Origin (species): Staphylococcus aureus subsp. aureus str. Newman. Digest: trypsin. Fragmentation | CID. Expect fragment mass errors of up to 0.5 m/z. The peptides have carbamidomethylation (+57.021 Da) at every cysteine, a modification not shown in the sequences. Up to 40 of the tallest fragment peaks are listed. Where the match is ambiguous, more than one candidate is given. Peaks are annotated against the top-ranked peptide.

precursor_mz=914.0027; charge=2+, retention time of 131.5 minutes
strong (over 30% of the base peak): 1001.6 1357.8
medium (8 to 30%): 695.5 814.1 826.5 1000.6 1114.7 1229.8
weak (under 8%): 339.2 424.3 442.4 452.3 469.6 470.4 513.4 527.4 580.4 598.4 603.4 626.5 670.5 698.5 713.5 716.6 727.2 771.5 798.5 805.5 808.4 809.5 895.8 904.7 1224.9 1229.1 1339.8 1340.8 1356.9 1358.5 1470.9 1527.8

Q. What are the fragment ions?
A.
y5: 603.4
y6: 716.6
y8: 904.7
y9: 1001.6
y10: 1114.7
y11: 1229.8
y12: 1357.8
y14: 1527.8
y15++: 814.1
b5: 470.4
b6: 598.4
b7: 713.5
b8: 826.5
b12: 1224.9
y6-H2O: 698.5
y12-H2O: 1339.8
y12-NH3: 1340.8
b5-H2O: 452.3
b6-H2O: 580.4
b7-H2O: 695.5
b8-H2O: 808.4
a5: 442.4
a8: 798.5

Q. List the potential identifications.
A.
1. EAVGIQDLPSTLYTALK(+8.01) | 0.99